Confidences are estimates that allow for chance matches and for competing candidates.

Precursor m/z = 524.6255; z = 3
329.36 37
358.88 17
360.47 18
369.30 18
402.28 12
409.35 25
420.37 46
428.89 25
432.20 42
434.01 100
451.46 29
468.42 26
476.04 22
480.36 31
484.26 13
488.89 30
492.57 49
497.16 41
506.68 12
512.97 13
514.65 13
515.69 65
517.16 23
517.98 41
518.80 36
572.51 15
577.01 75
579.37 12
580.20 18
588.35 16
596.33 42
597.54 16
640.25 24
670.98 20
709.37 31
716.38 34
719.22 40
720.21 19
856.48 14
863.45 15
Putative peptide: [+304.2071]-DPAQFLQVHGR, probability 0.99
Modifications: a TMTpro tag on the N-terminus; Explained intensity: 43%; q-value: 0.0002; Protein's organism: Homo sapiens; Order taken from the database: G10-R11
Explained peaks:
  369.30 y3+
  420.37 b1+
  428.89 y7++
  432.20 b5++
  468.42 y4+
  488.89 b6++
  492.57 y8++
  517.16 b2+
  577.01 y10++
  588.35 b3+
  596.33 y5+
  670.98 b9++
  709.37 y6+
  716.38 b4+
  856.48 y7+
  863.45 b5+

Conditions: This one is from Homo sapiens. Urea lysis, reduction/alkylation, LysC/trypsin digestion, TMTpro 16-plex labelling, high-pH RP fractionation (24 proteome fractions; Fe-NTA then TiO2 phosphoenrichment), nanoLC C18 120 min on Orbitrap Fusion Lumos, SPS-MS3 for proteome, HCD MS2 for phosphoproteome. The proteins had been digested by trypsin. Fragmentation: CID; instrument: Orbitrap Fusion Lumos. Low-resolution MS/MS; allow 0.5 m/z on fragment masses.